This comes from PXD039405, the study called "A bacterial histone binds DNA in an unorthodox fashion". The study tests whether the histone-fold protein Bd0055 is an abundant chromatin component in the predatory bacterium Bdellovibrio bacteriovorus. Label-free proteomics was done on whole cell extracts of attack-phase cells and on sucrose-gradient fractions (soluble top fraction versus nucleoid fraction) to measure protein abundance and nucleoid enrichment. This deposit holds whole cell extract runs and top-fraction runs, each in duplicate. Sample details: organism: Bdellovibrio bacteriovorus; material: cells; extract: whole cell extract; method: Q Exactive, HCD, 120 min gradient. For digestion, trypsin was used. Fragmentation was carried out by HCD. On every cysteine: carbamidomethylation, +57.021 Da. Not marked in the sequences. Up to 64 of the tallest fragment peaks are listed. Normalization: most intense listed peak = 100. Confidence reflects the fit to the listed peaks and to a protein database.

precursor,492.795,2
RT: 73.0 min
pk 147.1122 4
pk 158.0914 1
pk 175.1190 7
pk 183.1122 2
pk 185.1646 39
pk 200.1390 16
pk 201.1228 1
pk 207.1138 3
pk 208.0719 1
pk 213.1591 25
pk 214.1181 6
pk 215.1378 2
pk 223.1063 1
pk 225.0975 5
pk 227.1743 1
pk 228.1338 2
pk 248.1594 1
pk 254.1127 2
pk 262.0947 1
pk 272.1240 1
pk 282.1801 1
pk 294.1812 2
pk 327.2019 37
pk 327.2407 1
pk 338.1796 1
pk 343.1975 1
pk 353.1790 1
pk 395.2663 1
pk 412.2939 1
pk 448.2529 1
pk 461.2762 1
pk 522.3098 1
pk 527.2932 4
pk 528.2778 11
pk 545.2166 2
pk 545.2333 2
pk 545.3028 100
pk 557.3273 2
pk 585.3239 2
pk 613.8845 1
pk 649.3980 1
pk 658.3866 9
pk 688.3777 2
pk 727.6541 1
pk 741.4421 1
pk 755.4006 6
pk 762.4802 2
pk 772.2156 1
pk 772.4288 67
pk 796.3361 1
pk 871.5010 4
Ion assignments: y_1 +R (175.1190) | y_4 +SSV (448.2529) | y_5 +P (545.3028) | y_6 +I (658.3866) | y_7 +N (772.4288) | y_8 +V (871.5010) | b_2 +LV (213.1591) | b_3 +N (327.2019) | y_1-NH3 (158.0914) | y_5-H2O (527.2932) | y_5-NH3 (528.2778) | y_7-NH3 (755.4006) | a_2 (185.1646) | internal NI-CO (200.1390) | internal VN (214.1181) | internal NI (228.1338) | internal PSS-H2O (254.1127) | internal PSS (272.1240)
Call: LVNIPSSVR
Estimated confidence: 90%
Competing matches: IVNIPSSVR, 10%
The sequence fits with Ile and with Leu.
Formula: C43H77N13O13
Calculated monoisotopic mass: 983.5764 Da